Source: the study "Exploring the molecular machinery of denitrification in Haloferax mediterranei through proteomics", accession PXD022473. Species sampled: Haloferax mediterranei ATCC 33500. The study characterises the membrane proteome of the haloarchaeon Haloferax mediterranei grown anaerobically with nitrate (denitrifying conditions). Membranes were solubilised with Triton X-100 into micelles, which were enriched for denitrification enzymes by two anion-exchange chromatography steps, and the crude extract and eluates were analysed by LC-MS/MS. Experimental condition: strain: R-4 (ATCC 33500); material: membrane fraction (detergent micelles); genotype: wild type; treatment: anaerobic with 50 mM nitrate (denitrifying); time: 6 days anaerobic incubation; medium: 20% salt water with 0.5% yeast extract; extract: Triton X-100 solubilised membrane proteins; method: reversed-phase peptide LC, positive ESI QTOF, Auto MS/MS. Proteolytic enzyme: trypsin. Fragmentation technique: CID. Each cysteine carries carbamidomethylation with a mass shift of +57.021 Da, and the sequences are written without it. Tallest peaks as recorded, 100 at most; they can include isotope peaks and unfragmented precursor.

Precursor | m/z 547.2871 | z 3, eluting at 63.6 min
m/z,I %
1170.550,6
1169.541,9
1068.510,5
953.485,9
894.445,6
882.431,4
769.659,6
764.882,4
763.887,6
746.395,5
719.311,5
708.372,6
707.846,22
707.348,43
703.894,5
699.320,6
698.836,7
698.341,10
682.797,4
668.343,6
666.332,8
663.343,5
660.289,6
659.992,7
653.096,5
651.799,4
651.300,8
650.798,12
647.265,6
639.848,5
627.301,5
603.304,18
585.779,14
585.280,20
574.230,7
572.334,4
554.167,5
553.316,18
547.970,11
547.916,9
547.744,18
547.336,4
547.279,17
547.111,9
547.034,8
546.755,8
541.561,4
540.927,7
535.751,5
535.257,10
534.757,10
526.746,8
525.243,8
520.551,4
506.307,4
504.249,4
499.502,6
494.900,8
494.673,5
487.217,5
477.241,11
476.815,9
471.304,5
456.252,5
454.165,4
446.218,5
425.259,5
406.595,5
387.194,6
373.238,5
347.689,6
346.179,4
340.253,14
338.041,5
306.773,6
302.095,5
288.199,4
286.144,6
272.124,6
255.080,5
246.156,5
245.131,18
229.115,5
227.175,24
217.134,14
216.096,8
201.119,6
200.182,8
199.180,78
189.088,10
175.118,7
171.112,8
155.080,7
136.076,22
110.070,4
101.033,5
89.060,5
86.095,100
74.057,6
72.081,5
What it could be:
- IILMTDADVDGAHIR (confidence 0.99)
Modified residues: none
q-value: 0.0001
Protein match: DNA gyrase subunit B (gyrB, I3R526)
Organism: Haloferax mediterranei
Residues whose order the peaks leave open: D8-V9, G11-A12
Interpreted peaks:
72.081,immonium V
86.095,immonium L/I
110.070,immonium H
175.118,y1
199.180,a2
200.182,a2 iso1
217.134,internal-LM-CO
227.175,b2
245.131,internal-LM
272.124,internal-VDG
288.199,y2
302.095,internal-DAD
340.253,b3
346.179,internal-LMT
425.259,y3
471.304,b4
477.241,y9(2+)
534.757,y10(2+)
535.257,y10(2+) iso1
553.316,y5
572.334,b5
585.280,y11(2+)
585.779,y11(2+) iso1
650.798,y12(2+)
651.300,y12(2+) iso1
651.799,y12(2+) iso2
668.343,y6
698.341,y13-H2O(2+)
698.836,y13-H2O(2+) iso1
707.348,y13(2+)
707.846,y13(2+) iso1
763.887,y14(2+)
882.431,y8
953.485,y9
1068.510,y10
1169.541,y11
1170.550,y11 iso1